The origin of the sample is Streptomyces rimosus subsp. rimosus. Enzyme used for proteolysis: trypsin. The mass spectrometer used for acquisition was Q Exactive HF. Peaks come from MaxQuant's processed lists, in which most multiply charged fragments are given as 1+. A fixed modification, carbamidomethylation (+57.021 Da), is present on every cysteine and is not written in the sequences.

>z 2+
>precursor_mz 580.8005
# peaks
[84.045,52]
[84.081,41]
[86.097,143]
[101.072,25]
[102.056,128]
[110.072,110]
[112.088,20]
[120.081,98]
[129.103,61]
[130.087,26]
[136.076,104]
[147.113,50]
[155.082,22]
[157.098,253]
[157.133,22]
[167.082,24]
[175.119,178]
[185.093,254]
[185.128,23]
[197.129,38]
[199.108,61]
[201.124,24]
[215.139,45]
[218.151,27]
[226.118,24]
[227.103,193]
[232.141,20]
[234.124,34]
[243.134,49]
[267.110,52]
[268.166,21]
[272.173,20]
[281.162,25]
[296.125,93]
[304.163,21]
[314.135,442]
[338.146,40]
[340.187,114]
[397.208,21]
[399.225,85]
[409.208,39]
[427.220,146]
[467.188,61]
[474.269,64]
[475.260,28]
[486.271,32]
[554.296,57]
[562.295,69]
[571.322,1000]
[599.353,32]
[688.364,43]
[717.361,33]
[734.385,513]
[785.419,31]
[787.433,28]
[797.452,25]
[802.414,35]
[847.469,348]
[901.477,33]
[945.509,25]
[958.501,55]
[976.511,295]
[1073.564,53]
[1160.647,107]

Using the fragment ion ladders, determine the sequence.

Since the precursor at m/z 580.8005 has charge 2+, its neutral mass is 1159.586 Da.

Series: y; read from: C-terminus; start: water plus a proton (19.018):
y1 175.119: +156.101 = R
y2 304.163: +129.044 = E
y4 474.269: +170.106 = a mass that would fit A + V, or G + L/I
y5 571.322: +97.053 = P
y6 734.385: +163.063 = Y
y7 847.469: +113.084 = L/I
y8 976.511: +129.042 = E
y9 1073.564: +97.053 = P
Taking the last y ion from MH+ leaves 87.03 = S

The b series is read from the N-terminus and starts from a proton (1.007):
b2 185.093: +184.086 = a mass that would fit P + S
b3 314.135: +129.042 = E
b4 427.220: +113.085 = L/I

Reading, N- to C-terminus: SPELYP[170.106]ER (unresolved stretches are given as masses). Leu and Ile weigh the same, so both are written L.

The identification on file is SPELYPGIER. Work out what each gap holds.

170.106: GI, 170.106 by calculation
The peptide's calculated mass is 1159.587 Da.

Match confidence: secure, 99%
Assignments:
imm E-18 84.045
imm L/I 86.097
imm E 102.056
imm R-17 112.088
imm Y 136.076
internal PG 155.082
a2 157.098
b2-18 167.082
y1 175.119
b2 185.093
internal PE-28 199.108
internal EL-28 215.139
internal PE 227.103
internal EL 243.134
internal PGI 268.166
b3-18 296.125
y2 304.163
b3 314.135
internal PEL 340.187
internal PGIE 397.208
a4 399.225
b4-18 409.208
b4 427.220
y4 474.269
y5-17 554.296
y5 571.322
y6-17 717.361
y6 734.385
y7 847.469
y8-18 958.501
y8 976.511
y9 1073.564